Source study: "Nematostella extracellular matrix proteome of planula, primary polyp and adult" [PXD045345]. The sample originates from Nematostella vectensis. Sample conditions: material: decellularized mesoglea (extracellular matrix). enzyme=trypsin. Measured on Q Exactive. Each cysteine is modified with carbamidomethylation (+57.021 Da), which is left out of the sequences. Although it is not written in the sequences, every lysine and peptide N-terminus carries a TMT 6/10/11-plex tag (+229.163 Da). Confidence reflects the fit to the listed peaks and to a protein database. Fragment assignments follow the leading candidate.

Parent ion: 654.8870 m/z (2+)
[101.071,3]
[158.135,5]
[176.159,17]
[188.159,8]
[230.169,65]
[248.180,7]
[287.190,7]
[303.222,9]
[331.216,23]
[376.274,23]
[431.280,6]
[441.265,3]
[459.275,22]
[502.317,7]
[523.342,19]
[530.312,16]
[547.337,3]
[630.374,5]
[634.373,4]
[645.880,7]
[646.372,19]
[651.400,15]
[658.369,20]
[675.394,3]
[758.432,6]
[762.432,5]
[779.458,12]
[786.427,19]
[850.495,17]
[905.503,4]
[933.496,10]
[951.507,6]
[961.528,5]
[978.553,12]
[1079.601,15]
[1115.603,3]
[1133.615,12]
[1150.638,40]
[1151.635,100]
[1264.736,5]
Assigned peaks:
y(1) +K: 376.274
y(2) +F: 523.342
y(3) +Q: 651.400
y(4) +Q: 779.458
y(5) +A: 850.495
y(6) +Q: 978.553
b(1) +T: 331.216
b(2) +Q: 459.275
b(3) +A: 530.312
b(4) +Q: 658.369
b(5) +Q: 786.427
b(6) +F: 933.496
y(3)-NH3: 634.373
y(4)-NH3: 762.432
y(6)-NH3: 961.528
b(2)-H2O: 441.265
a(1): 303.222
a(2): 431.280
a(3): 502.317
a(4): 630.374
a(5): 758.432
a(6): 905.503
precursor-H2O++: 645.880
precursor-NH3++: 646.372
immonium Q: 101.071
intact tag: 230.169
Peptide matches:
1. TQAQQFK (confidence 99%)
Calculated mass: 1307.7603 Da
Share of listed intensity explained: 61%
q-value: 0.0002
Order not shown by the fragments: none